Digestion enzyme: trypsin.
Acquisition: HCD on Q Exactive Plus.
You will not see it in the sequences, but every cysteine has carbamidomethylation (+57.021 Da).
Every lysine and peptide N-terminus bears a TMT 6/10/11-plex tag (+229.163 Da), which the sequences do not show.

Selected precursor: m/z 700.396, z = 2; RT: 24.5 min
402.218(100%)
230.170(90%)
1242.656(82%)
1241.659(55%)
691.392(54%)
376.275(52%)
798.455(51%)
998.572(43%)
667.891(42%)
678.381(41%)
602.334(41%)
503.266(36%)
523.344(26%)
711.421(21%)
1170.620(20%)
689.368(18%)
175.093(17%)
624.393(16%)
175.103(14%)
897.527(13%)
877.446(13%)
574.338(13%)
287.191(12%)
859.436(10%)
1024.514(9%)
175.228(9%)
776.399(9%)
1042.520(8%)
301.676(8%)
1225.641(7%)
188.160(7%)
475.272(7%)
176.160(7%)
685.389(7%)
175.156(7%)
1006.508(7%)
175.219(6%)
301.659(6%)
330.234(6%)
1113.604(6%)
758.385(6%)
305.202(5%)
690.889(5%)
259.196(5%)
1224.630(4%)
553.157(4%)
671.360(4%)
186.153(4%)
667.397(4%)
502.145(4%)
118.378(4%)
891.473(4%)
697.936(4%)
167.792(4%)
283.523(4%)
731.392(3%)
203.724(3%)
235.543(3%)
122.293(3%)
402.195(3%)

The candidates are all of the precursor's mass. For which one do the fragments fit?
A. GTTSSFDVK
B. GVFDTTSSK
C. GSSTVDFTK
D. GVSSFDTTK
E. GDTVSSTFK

Candidate E, GDTVSSTFK. b and y ions matched: 4 for A, 4 for B, 6 for C, 4 for D and 16 for E.

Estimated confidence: high
Ions assigned: 376.275 (y1+) | 523.344 (y2+) | 624.393 (y3+) | 711.421 (y4+) | 798.455 (y5+) | 897.527 (y6+) | 998.572 (y7+) | 1113.604 (y8+) | 287.191 (b1+) | 402.218 (b2+) | 503.266 (b3+) | 602.334 (b4+) | 689.368 (b5+) | 776.399 (b6+) | 877.446 (b7+) | 1024.514 (b8+) | 671.360 (b5-H2O+) | 758.385 (b6-H2O+) | 859.436 (b7-H2O+) | 1006.508 (b8-H2O+) | 259.196 (a1+) | 475.272 (a3+) | 574.338 (a4+) | 691.392 (p-H2O++) | 230.170 (tag ion)